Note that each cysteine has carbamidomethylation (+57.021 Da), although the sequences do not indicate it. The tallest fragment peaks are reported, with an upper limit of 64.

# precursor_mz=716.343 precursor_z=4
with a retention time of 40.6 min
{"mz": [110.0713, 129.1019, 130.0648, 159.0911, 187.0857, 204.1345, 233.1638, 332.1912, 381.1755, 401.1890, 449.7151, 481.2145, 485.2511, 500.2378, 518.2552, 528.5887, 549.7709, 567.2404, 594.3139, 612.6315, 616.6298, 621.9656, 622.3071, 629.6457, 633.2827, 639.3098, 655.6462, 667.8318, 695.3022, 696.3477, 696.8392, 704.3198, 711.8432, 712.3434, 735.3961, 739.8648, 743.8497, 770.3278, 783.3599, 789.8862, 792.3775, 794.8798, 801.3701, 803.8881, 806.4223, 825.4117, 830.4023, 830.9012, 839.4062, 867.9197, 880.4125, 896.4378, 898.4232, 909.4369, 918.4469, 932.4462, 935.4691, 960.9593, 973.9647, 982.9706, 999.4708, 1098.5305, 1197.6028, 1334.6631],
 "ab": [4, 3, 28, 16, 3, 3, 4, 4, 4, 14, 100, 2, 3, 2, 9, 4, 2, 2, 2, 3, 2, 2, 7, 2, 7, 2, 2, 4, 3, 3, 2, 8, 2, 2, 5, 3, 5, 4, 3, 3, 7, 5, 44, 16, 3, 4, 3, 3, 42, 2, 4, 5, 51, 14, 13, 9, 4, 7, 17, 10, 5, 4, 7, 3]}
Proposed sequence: FLSHHLAEYVHGSQAWTPPADGEGAGK - very high
PTMs: none
Formula: C129H184N36O39
Theoretical neutral mass: 2861.3521 Da
Explained intensity: 79%
Bonds covered: 20 of 26
Protein match: Tripartite motif-containing protein 44 (TRIM44, Q96DX7)
Protein's organism: Homo sapiens
Measured neutral mass: 2861.343 Da
Order taken from the database: F1-H4, G22-E23, G24-A25, G26-K27
Peak annotations: 204.1345 y2 | 332.1912 y4 | 518.2552 y6 | 633.2827 y7 | 704.3198 y8 | 801.3701 y9 | 401.1890 y9(2+) | 898.4232 y10 | 449.7151 y10(2+) | 999.4708 y11 | 500.2378 y11(2+) | 485.2511 b4 | 622.3071 b5 | 735.3961 b6 | 806.4223 b7 | 935.4691 b8 | 1098.5305 b9 | 549.7709 b9(2+) | 1197.6028 b10 | 1334.6631 b11 | 667.8318 b11(2+) | 696.3477 b12(2+) | 739.8648 b13(2+) | 803.8881 b14(2+) | 839.4062 b15(2+) | 932.4462 b16(2+) | 621.9656 b16(3+) | 982.9706 b17(2+) | 655.6462 b17(3+) | 129.1019 y1-H2O | 783.3599 y9-H2O | 880.4125 y10-H2O | 794.8798 b14-H2O(2+) | 830.4023 b15-H2O(2+) | 830.9012 b15-NH3(2+) | 973.9647 b17-H2O(2+) | 233.1638 a2 | 594.3139 a5 | 711.8432 prec-H2O(4+) | 381.1755 PPAD internal | 567.2404 PPADGE internal | 110.0713 immonium H | 159.0911 immonium W

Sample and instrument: Organism(s): Homo sapiens. For digestion, trypsin was used. Peptides were fragmented with HCD.